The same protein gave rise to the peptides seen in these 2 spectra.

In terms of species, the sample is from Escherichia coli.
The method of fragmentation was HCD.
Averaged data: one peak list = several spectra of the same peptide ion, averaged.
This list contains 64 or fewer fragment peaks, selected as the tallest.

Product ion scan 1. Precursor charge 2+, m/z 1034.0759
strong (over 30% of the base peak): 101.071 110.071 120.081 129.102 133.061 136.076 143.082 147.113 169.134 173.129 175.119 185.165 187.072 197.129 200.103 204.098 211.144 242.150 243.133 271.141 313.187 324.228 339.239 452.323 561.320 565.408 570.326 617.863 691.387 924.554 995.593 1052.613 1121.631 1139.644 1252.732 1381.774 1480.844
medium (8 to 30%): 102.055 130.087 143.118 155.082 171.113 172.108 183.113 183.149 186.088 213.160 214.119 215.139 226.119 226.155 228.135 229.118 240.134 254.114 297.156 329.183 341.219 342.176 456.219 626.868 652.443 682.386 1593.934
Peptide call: KPLIISGTNAGSLEVIQAAAN, high
Marked peaks: 1381.774 is b14, 1139.644 is b12, 242.150 is int(IQ), 452.323 is b4, 561.320 is b12-H2O 2+, 565.408 is b5, 133.061 is y1, 1121.631 is b12-H2O, 200.103 is int(QA), 204.098 is y2, 1480.844 is b15, 271.141 is int(QAA), 243.133 is int(LE), 691.387 is b14 2+, 313.187 is int(IQA), 101.071 is Q immonium, 324.228 is int(PLI), 570.326 is b12 2+, 211.144 is int(PL), 995.593 is b10, 339.239 is b3, 1052.613 is b11, 1252.732 is b13, 617.863 is b13-H2O 2+, 924.554 is b9, 143.082 is int(AA), 185.165 is int(VI-CO), 187.072 is y2-NH3, 229.118 is int(EV), 682.386 is b14-H2O 2+, 652.443 is b6, 215.139 is int(LE-CO), 214.119 is int(AAA), 183.149 is int(PL-CO), 186.088 is y2-H2O, 172.108 is int(QA-CO), 626.868 is b13 2+, 102.055 is E immonium, 1593.934 is b16, 213.160 is int(VI), 226.155 is b2, 342.176 is int(QAAA), 341.219 is int(VIQ), 329.183 is int(AGSL)

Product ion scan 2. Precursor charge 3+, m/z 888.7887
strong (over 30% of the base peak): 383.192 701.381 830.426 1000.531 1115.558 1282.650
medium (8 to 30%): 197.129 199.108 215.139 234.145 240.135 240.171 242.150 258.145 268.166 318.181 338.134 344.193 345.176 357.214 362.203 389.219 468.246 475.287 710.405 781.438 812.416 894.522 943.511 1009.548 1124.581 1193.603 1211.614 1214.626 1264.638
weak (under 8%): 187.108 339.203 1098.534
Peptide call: LGFAIAHALDN[Deamidated]SAPAVDGIEPELQSK, high
Marked peaks: 701.381 is y6, 1115.558 is y10, 1282.650 is b13, 383.192 is int(PAVD), 1000.531 is y9, 830.426 is y7, 1264.638 is b13-H2O, 268.166 is int(PAV), 475.287 is y4, 234.145 is y2, 781.438 is b8, 812.416 is y7-H2O, 1009.548 is b10, 1214.626 is y11, 1211.614 is b12, 468.246 is int(PELQ), 362.203 is y3, 710.405 is b7, 894.522 is b9, 943.511 is y8, 344.193 is y3-H2O, 345.176 is y3-NH3, 389.219 is b4, 1193.603 is b12-H2O, 1124.581 is b11, 240.135 is int(APA), 242.150 is int(LQ), 318.181 is b3, 339.203 is int(APAV), 1098.534 is y10-NH3

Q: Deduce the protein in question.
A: NADH-quinone oxidoreductase subunit G (nuoG, P33602).

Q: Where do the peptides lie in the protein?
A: LGFAIAHALDNSAPAVDGIEPELQSK (457-482), KPLIISGTNAGSLEVIQAAAN (495-515).

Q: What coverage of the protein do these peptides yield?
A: Covered residues: 47/908 (5%).